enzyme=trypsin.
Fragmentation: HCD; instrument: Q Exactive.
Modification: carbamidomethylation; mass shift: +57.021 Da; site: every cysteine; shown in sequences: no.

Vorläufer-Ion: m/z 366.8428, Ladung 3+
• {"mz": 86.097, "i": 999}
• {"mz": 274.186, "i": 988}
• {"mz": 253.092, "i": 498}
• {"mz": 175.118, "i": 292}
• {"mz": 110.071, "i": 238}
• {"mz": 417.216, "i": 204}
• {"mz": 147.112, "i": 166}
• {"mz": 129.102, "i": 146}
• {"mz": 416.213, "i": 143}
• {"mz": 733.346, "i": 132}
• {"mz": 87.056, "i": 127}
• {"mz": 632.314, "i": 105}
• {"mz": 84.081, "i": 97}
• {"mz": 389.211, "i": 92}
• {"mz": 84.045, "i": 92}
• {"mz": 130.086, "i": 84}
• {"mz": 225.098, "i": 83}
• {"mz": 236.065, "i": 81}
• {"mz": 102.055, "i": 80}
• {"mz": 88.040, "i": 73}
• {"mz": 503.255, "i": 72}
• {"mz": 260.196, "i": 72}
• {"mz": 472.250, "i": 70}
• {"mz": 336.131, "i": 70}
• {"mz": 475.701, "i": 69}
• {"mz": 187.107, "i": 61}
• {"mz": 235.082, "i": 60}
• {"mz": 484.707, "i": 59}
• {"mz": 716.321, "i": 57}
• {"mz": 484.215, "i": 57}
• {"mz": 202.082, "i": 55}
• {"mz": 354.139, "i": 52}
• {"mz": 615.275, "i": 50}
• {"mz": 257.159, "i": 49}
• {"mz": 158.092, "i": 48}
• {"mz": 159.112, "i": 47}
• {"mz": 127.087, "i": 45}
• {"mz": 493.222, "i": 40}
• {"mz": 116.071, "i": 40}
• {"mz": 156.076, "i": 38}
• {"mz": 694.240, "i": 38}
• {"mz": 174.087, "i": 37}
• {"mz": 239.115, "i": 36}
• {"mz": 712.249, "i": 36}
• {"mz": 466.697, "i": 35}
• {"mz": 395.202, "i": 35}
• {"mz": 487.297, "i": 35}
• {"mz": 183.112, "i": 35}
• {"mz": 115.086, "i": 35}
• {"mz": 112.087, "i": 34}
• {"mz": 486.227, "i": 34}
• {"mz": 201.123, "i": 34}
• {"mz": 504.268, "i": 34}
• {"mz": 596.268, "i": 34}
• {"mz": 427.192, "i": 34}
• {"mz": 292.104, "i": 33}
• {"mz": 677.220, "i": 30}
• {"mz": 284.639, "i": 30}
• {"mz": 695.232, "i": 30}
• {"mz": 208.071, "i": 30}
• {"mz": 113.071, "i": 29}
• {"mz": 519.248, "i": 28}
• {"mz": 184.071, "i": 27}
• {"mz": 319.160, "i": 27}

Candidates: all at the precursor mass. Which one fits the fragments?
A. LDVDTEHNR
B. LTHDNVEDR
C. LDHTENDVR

C, that is, LDHTENDVR.

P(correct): 99%
Marked peaks:
84.045 imm E-H2O
86.097 imm L/I
87.056 imm N
88.040 imm D
102.055 imm E
110.071 imm H
112.087 imm R-NH3
158.092 y1-NH3
175.118 y1
201.123 a2
225.098 internal DH-CO
239.115 internal HT
253.092 internal DH
257.159 y2-NH3
274.186 y2
336.131 internal DHT-H2O
354.139 internal DHT
389.211 y3
427.192 y7-NH3++
484.215 y8-H2O++
484.707 y8-NH3++
486.227 y4-NH3
493.222 y8++
503.255 y4
596.268 b5
615.275 y5-NH3
716.321 y6-NH3
733.346 y6